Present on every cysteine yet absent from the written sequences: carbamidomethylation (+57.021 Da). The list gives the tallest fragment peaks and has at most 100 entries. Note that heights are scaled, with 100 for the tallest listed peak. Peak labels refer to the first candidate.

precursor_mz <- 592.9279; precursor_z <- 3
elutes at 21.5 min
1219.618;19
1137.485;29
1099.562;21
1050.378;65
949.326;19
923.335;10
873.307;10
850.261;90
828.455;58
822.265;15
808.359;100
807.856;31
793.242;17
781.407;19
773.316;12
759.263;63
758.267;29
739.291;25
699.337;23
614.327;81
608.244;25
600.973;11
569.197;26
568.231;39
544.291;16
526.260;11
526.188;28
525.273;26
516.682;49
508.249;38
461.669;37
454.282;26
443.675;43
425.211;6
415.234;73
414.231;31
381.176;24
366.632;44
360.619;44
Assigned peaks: 415.234 [y(4)], 516.682 [b(9)-H2O²⁺], 526.260 [y(5)-NH3], 614.327 [y(6)], 793.242 [b(6)], 822.265 [a(7)], 828.455 [y(8)], 850.261 [b(7)], 949.326 [b(8)], 1050.378 [b(9)], 1099.562 [y(11)], 1219.618 [y(12)-NH3]
Leading candidate: YGCCHDGVTIAQGPNK
ID confidence: probable
Runners-up: none found
Error: -5.7 ppm
Matched intensity: 39%
Bond coverage: 7 of 15
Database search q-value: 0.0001

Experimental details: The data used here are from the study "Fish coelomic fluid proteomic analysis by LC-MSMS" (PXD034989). Proteolytic enzyme: trypsin. Mass spectrometer used: timsTOF Pro.